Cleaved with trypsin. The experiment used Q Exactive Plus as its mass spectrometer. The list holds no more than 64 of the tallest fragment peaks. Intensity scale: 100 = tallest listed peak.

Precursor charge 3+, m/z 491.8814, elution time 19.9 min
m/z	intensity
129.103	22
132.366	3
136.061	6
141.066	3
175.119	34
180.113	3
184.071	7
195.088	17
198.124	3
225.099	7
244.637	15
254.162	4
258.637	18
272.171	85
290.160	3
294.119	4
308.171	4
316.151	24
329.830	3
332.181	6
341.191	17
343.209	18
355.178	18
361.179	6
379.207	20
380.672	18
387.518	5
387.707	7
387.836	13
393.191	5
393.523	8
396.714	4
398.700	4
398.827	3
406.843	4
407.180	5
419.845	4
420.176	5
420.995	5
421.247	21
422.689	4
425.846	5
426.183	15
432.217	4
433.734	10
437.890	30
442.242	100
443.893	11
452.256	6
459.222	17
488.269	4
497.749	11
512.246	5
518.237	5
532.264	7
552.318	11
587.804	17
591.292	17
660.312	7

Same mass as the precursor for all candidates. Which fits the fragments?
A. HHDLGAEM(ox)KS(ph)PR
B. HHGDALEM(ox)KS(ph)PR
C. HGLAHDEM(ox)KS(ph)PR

Candidate C, HGLAHDEM(ox)KS(ph)PR. Count the b and y ions that match: 5 for A, 5 for B and 9 for C.

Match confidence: 0.99
Matched peaks:
175.119  y1
195.088  b2
254.162  y2-18
258.637  b5^2+
272.171  y2
290.160  b3-18
308.171  b3
316.151  b6^2+
341.191  y3-98
379.207  b4
380.672  b7^2+
459.222  precursor-98^3+
518.237  b9^2+
591.292  y10-98^2+